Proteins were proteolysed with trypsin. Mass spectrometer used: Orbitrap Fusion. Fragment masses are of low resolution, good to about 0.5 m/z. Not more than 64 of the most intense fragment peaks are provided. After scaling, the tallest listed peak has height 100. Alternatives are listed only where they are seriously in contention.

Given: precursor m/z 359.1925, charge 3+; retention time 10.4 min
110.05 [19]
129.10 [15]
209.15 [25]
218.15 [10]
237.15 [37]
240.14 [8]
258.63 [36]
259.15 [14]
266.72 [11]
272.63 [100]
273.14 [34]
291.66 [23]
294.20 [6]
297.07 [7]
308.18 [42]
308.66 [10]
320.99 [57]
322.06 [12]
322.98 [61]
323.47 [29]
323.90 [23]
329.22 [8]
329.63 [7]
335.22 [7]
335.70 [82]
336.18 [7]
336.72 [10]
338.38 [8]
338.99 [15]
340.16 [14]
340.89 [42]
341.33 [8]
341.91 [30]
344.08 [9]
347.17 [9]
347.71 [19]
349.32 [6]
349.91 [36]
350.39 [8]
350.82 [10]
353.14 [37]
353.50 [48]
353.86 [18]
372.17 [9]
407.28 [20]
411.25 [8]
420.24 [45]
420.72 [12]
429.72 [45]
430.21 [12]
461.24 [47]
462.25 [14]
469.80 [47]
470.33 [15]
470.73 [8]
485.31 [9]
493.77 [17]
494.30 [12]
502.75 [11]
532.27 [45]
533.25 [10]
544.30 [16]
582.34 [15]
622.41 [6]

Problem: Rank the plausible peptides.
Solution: HVLGHAGADKA, confident

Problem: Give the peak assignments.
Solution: y2 = 218.15, y5 = 461.24, y6 = 532.27, y6++ = 266.72, y7++ = 335.22, y9++ = 420.24, y10++ = 469.80, b2 = 237.15, b4 = 407.28, b5 = 544.30, b5++ = 272.63, b6++ = 308.18, b8++ = 372.17, b9++ = 429.72, b10++ = 493.77, a2 = 209.15, precursor-H2O+++ = 353.50, y5 isotope = 462.25, y6 isotope = 533.25

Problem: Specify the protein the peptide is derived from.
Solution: Peptidase M22, glycoprotease (Blon_1017, B7GQN3, Bifidobacterium longum), residues 262 to 272.

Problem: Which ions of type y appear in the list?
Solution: y2, y5, y6, y7, y9 and y10.